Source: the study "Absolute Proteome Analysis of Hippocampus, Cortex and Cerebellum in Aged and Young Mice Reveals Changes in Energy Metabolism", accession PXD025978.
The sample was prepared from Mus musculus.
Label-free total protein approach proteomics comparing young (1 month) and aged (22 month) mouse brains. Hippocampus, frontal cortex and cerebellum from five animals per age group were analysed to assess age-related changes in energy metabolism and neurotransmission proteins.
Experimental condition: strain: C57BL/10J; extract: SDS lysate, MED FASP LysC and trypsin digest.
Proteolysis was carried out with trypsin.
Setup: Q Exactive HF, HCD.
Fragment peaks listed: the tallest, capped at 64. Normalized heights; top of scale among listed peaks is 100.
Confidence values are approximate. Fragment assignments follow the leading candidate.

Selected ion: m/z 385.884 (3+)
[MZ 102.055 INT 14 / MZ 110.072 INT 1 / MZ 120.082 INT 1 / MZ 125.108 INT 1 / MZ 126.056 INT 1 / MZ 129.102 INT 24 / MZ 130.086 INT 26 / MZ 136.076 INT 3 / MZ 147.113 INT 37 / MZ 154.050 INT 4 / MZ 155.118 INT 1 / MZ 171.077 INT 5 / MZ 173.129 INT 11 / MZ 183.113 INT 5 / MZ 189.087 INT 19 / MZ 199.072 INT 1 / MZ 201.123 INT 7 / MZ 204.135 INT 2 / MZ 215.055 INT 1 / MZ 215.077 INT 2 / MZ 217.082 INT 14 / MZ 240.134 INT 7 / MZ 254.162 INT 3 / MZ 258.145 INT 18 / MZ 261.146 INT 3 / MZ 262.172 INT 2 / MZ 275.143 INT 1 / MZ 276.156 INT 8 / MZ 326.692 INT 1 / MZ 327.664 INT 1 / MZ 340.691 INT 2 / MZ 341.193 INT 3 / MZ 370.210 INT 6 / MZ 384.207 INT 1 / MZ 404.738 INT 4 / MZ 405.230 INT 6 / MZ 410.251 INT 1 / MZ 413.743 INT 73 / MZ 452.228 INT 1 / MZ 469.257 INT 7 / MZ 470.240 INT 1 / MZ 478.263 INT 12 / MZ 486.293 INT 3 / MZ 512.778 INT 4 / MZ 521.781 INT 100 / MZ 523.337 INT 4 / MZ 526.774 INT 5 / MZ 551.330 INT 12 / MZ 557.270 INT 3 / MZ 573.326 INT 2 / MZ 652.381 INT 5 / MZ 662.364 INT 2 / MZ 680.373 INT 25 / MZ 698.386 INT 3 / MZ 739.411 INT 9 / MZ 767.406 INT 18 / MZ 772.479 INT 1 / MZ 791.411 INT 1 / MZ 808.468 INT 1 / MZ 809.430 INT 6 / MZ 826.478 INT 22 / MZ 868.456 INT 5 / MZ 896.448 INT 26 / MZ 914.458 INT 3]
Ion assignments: {"147.113": "y1", "276.156": "y2", "486.293": "y4", "573.326": "y5", "826.478": "y7", "413.743": "y7(2+)", "478.263": "y8(2+)", "521.781": "y9(2+)", "201.123": "b2", "767.406": "b7", "384.207": "b7(2+)", "129.102": "y1-H2O", "130.086": "y1-NH3", "258.145": "y2-H2O", "808.468": "y7-H2O", "404.738": "y7-H2O(2+)", "405.230": "y7-NH3(2+)", "512.778": "y9-H2O(2+)", "183.113": "b2-H2O", "173.129": "a2", "739.411": "a7", "189.087": "int(SE-CO)", "199.072": "int(SE-H2O)", "217.082": "int(SE)", "254.162": "int(PR)", "341.193": "int(PRS)", "470.240": "int(SEPR)", "551.330": "int(PRSPL)", "680.373": "int(PRSPLE)", "102.055": "Imm-E"}
Candidate: LSEPRSPLEK
Reliability: 99%
Observed mass: 1154.630 Da